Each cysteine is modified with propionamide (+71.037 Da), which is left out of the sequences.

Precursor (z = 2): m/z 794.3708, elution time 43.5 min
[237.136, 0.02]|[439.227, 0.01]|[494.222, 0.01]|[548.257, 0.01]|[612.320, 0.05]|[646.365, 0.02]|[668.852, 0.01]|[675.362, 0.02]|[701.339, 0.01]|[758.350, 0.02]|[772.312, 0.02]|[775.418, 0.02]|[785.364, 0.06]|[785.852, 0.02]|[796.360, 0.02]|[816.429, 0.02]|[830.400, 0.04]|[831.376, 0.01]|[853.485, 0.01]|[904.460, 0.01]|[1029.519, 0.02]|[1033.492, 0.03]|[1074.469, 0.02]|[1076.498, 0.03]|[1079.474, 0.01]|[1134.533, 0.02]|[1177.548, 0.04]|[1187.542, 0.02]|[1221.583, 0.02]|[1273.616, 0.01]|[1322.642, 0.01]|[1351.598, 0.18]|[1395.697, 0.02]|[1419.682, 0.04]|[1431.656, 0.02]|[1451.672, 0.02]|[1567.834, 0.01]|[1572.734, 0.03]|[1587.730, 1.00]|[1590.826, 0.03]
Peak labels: b2 = 237.136 | y3 = 439.227 | b4-H2O = 494.222 | b6 = 772.312 | p-H2O++ = 785.364 | p-NH3++ = 785.852 | y6 = 816.429 | y8 = 1076.498 | y9 = 1177.548 | y10 = 1351.598 | p = 1587.730
Peptide call: HVCTMETYITYR 90%
PTMs: only the fixed ones
Chemical formula: C69H106N18O21S2
Calculated mass: 1586.7221 Da
Precursor mass error: +3.1 ppm
Matched intensity: 70%
From protein: Sorting nexin-30 (SNX30, Q5VWJ9)
Residues: 101-112
Order not shown by the fragments: H1-V2, M5-E6, T7-I9, T10-R12

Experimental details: The sample under study is from Homo sapiens. Experimental condition: material: cerebral cortex; clinical group: chronic traumatic encephalopathy; extract: sarkosyl-insoluble fraction. Enzymatic digestion was performed using trypsin. Instrument used: timsTOF Pro.